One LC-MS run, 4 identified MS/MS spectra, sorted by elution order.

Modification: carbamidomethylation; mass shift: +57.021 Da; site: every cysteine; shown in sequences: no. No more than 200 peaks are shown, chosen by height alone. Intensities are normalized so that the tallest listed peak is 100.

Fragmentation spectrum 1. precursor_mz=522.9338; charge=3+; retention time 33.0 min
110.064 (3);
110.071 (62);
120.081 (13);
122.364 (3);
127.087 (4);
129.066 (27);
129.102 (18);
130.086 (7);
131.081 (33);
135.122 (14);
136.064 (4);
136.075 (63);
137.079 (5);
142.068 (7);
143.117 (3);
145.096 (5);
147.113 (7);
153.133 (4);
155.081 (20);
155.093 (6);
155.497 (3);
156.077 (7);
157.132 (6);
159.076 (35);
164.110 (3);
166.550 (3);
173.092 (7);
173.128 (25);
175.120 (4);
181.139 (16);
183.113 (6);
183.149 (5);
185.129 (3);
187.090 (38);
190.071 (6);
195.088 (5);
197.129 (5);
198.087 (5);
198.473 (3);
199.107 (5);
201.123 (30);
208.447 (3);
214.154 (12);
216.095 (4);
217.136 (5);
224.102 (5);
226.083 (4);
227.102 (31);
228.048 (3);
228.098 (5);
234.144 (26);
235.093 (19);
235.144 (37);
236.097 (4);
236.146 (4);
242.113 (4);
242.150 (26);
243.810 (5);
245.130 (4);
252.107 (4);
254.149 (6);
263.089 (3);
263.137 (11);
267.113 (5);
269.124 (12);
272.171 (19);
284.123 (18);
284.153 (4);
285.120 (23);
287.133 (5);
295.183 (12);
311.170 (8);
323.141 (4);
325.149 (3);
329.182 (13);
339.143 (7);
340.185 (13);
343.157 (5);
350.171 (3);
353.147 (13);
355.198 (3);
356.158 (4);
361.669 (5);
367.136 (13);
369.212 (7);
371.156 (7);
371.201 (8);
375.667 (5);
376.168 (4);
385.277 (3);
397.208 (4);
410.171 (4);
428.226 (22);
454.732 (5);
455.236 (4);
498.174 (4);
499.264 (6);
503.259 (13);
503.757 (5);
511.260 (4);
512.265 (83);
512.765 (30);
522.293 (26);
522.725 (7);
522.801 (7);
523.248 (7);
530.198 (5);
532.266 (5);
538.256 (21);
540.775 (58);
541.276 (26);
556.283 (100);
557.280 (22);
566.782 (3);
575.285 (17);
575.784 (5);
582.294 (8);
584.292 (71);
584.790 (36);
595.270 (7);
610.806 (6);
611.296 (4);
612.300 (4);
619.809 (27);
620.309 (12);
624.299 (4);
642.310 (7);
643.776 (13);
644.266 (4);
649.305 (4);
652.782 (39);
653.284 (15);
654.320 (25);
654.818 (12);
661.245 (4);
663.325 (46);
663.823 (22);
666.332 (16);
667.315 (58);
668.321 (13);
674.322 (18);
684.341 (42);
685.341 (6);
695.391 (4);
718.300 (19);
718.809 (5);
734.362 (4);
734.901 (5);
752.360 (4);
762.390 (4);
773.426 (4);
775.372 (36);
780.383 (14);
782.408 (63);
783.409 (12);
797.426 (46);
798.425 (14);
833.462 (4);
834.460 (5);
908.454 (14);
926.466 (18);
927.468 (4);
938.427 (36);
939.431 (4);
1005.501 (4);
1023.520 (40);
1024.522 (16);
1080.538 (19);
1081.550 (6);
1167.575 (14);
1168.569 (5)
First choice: GAISASGPELQGAGHSK [near certain]
Fragment annotation:
mz,ion
556.28,y6
512.27,y10^2
584.29,y12^2
110.07,immonium H
667.32,y7-NH3
540.78,y11^2
797.43,y8
663.33,y14^2
684.34,y7
1023.52,y10
584.79,y12^2 iso1
159.08,internal SA
131.08,internal SA-CO
227.10,internal PE
512.77,y10^2 iso1
201.12,internal IS
129.07,b2
619.81,y13^2
541.28,y11^2 iso1
234.14,y2
242.15,b3
654.32,y14-H2O^2
173.13,internal IS-CO
428.23,y4
663.82,y14^2 iso1
155.08,internal GP
1080.54,y11
284.12,internal GPE
129.10,y1-H2O
926.47,y9
575.29,y12-H2O^2
666.33,y7-H2O
1024.52,y10 iso1
798.43,y8 iso1
1167.58,y12
908.45,y9-H2O
340.19,internal PEL
668.32,y7-NH3 iso1
329.18,b4
503.26,y10-H2O^2
620.31,y13^2 iso1
654.82,y14-H2O^2 iso1
214.15,a3
371.20,y3
311.17,b4-H2O
147.11,y1
130.09,y1-NH3
371.16,internal SGPE
499.26,y5
610.81,y13-H2O^2
685.34,y7 iso1
1081.55,y11 iso1
183.11,internal IS-H2O
157.13,internal AI-CO
454.73,y9-H2O^2
532.27,y11-NH3^2
575.78,y12-H2O^2 iso1
198.09,internal ASG-H2O
199.11,internal PE-CO
224.10,internal SGP-H2O
1168.57,y12 iso1
195.09,internal GH
503.76,y10-H2O^2 iso1
1005.50,y10-H2O
127.09,internal GP-CO
455.24,y9-H2O^2 iso1
242.11,internal SGP
927.47,y9 iso1
216.10,internal ASG
752.36,b9-H2O
611.30,y13-NH3^2
397.21,internal GPEL
185.13,internal AI

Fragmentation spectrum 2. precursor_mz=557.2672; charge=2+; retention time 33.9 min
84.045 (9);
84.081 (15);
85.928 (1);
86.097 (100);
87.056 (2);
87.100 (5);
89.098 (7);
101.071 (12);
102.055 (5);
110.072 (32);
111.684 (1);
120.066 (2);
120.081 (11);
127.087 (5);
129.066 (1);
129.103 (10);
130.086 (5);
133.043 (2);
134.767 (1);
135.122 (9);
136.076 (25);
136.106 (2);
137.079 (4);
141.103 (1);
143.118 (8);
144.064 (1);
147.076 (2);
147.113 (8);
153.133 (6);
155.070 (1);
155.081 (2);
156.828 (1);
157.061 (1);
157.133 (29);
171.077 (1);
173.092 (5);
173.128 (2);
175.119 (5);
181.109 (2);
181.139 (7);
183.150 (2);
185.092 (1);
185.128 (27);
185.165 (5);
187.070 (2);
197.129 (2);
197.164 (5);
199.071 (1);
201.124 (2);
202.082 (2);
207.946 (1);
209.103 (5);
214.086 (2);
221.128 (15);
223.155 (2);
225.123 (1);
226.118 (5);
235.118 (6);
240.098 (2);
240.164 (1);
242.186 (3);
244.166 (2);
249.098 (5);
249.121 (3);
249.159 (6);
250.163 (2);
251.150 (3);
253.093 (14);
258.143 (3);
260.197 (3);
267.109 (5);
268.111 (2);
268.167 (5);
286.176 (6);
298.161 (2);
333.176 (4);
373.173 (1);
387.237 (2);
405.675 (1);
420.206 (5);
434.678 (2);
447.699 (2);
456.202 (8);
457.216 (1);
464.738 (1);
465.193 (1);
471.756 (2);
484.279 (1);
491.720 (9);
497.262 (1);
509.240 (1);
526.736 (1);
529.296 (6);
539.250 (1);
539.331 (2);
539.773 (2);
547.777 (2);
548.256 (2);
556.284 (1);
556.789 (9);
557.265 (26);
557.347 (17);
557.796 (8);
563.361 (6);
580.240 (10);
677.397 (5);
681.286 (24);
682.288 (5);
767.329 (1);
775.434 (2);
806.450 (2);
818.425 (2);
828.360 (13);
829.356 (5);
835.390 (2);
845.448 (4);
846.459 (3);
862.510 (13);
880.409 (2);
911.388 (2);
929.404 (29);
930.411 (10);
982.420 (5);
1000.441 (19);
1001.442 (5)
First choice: IATFTCSGEK [near certain]
Fragment annotation:
mz,ion
86.10,immonium L/I
157.13,a2
929.40,y8
185.13,b2
557.27,precursor^2
681.29,y6
1000.44,y9
221.13,internal TF-CO
84.08,immonium K-NH3
828.36,y7
120.08,immonium F
930.41,y8 iso1
580.24,y5
129.10,y1-H2O
84.05,immonium E-H2O
491.72,y9-H2O^2
147.11,y1
456.20,y8-H2O^2
286.18,b3
102.06,immonium E
173.09,internal AT
420.21,y4
1001.44,y9 iso1
268.17,b3-H2O
87.10,immonium L/I iso1
130.09,y1-NH3
829.36,y7 iso1
682.29,y6 iso1
333.18,y3
249.12,internal TF
258.14,y2-H2O
548.26,precursor-H2O^2
133.04,immonium C(cam)
911.39,y8-H2O
155.08,internal AT-H2O
187.07,internal GE
405.68,y7-H2O^2

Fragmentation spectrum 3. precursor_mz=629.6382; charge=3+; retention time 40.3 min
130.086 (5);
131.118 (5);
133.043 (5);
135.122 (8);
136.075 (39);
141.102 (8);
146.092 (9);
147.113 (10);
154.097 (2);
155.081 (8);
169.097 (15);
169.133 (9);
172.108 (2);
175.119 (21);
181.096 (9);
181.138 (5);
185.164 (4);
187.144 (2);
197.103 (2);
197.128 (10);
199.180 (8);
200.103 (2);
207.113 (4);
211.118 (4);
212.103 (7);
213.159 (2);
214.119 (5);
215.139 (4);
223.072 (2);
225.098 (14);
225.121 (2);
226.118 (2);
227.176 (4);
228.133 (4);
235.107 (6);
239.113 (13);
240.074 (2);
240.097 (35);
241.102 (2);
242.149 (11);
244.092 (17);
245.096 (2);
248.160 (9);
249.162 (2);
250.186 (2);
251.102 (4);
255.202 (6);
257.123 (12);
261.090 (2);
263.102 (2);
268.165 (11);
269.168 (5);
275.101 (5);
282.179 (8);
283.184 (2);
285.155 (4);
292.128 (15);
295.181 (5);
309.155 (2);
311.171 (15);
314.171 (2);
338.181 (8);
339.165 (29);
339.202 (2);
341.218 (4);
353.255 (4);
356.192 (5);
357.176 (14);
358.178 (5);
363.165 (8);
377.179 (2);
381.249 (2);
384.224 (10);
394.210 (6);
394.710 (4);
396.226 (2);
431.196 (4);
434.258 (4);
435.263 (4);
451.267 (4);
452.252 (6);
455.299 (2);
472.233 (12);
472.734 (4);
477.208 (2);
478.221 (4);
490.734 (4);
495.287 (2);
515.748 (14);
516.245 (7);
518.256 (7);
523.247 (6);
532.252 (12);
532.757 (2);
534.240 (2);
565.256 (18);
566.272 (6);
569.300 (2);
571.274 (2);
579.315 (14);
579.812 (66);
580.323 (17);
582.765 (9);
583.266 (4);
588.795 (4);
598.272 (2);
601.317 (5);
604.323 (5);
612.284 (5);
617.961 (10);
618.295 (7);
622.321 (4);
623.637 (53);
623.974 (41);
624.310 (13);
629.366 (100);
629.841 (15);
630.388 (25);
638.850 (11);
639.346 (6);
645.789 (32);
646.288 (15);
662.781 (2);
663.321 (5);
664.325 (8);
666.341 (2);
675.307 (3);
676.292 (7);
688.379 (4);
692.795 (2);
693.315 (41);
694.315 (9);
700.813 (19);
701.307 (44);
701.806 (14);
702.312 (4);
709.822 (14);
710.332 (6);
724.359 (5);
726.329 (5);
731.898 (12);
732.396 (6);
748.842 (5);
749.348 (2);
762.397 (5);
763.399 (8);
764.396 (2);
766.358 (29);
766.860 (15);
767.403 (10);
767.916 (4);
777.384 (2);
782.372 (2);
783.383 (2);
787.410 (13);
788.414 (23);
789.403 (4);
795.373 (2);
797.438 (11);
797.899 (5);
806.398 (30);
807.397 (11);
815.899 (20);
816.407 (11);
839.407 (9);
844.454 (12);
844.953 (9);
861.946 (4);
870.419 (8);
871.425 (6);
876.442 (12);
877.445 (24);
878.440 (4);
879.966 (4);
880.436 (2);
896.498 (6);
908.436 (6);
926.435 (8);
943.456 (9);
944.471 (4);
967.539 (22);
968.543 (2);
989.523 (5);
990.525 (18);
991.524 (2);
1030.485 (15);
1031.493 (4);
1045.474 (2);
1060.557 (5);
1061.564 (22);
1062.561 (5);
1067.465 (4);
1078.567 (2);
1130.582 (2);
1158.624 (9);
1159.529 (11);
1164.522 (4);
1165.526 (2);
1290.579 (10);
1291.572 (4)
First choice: QQVLQMESHIQSTSDR [near certain]
Fragment annotation:
mz,ion
623.64,precursor-H2O^3
701.31,y12-NH3^2
623.97,precursor-H2O^3 iso1
693.32,y6
240.10,b2-NH3
645.79,y11^2
806.40,y7
766.36,y13^2
339.17,b3-NH3
175.12,y1
815.90,y14^2
700.81,y12-H2O^2
565.26,y5
766.86,y13^2 iso1
1030.49,y9
646.29,y11^2 iso1
701.81,y12-NH3^2 iso1
225.10,internal SH
515.75,y9^2
709.82,y12^2
239.11,b2-H2O
624.31,precursor-H2O^3 iso2
257.12,b2
472.23,y8^2
532.25,b9-H2O^2
242.15,internal LQ
807.40,y7 iso1
1159.53,y10
816.41,y14^2 iso1
1290.58,y11
943.46,y8
694.32,y6 iso1
839.41,b7-H2O
926.44,b8-H2O
338.18,b3-H2O
516.25,y9^2 iso1
676.29,y6-NH3
452.25,b4-NH3
356.19,b3
588.80,b10-H2O^2
702.31,y12-NH3^2 iso2
185.16,internal VL-CO
1031.49,y9 iso1
1291.57,y11 iso1
341.22,internal QVL
472.73,y8^2 iso1
451.27,b4-H2O
478.22,y4
228.13,internal QV
675.31,y6-H2O
261.09,internal ME
197.10,internal SH-CO
532.76,b9-H2O^2 iso1
241.10,b2-NH3 iso1
213.16,internal VL
377.18,y3

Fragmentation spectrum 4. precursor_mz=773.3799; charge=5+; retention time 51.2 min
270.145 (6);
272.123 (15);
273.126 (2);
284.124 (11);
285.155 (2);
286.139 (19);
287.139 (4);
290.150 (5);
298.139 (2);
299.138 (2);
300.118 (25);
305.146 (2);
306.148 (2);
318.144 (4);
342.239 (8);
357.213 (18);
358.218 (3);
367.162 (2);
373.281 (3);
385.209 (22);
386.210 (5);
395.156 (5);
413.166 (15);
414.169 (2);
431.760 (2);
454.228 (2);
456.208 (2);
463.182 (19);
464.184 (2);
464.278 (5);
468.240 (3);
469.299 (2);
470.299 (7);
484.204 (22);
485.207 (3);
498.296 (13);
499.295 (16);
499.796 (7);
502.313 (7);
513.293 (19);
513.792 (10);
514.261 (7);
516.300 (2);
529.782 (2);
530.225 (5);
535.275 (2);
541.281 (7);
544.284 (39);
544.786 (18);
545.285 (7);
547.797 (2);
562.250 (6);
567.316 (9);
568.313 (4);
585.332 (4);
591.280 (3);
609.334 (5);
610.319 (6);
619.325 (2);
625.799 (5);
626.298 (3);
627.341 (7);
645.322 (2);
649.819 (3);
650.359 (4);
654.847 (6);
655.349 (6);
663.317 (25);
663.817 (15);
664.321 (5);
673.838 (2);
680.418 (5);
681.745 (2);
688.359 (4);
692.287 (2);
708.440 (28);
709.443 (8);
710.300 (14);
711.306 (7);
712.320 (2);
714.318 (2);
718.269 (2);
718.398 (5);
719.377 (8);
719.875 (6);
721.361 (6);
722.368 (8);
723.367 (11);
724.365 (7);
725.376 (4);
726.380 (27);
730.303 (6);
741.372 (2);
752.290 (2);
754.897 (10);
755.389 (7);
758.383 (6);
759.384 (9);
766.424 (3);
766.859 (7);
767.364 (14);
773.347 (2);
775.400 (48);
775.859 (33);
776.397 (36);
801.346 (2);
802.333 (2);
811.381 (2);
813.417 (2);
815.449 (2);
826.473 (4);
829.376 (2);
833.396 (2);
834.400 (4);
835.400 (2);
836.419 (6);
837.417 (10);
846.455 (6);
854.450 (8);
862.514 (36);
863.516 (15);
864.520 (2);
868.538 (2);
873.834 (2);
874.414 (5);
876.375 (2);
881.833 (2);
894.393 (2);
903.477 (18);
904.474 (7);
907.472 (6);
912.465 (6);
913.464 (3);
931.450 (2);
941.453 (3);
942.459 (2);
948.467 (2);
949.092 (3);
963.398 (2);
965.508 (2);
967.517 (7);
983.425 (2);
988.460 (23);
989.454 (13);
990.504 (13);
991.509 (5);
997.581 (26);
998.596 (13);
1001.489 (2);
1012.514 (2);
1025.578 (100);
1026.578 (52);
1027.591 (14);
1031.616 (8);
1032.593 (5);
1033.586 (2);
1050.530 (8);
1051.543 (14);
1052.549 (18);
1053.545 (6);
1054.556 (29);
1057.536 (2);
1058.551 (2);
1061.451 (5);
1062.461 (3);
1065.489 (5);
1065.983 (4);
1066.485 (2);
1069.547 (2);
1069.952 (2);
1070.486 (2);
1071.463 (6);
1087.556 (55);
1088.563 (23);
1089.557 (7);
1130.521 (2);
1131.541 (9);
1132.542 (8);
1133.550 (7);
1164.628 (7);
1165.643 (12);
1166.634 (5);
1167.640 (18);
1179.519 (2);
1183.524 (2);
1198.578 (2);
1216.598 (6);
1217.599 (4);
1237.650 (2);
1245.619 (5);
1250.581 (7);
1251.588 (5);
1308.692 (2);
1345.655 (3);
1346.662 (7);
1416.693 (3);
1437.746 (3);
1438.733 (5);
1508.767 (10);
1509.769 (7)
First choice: [Carbamyl]-IVERPLPGYPDAEAPEPSSAGAQAAEEPSGAGSEELIK [very likely]
Fragment annotation:
mz,ion
1087.56,y11
544.28,y11^2
1088.56,y11 iso1
385.21,b3
357.21,a3
903.48,y9
544.79,y11^2 iso1
1052.55,b9-NH3 iso1
1051.54,b9-NH3
990.50,y10
1165.64,b10
904.47,y9 iso1
502.31,y4
545.29,y11^2 iso2
1053.55,b9-NH3 iso2
758.38,y7-NH3
846.46,y8
1216.60,y12
991.51,y10 iso1
386.21,b3 iso1
718.40,y6
1217.60,y12 iso1
373.28,y3
358.22,a3 iso1
1345.66,y13
1416.69,y14
1069.55,y11-H2O
1198.58,y12-H2O
535.28,y11-H2O^2

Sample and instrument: The origin of the sample is Homo sapiens. Steady-state SILAC comparison of autophagy-deficient (Atg5 knockout) and wild-type primary human fibroblasts. Heavy-labeled wild-type cells with vector were mixed 1:1 with unlabeled Atg5-/- cells from quiescent cultures, then fractionated and analyzed by LC-MS/MS. Sample details: run type: fraction series; material: primary fibroblasts, quiescent; genotype: mixed 1:1: Atg5 knockout and wild type with vector; method: SILAC 13C6 Arg/Lys heavy (wild type) vs light (Atg5-/-), high-pH fractionation, Q Exactive; silac mix: heavy wild type plus vector, light Atg5-/-; fraction: fraction 3. Note that fragmentation was by HCD.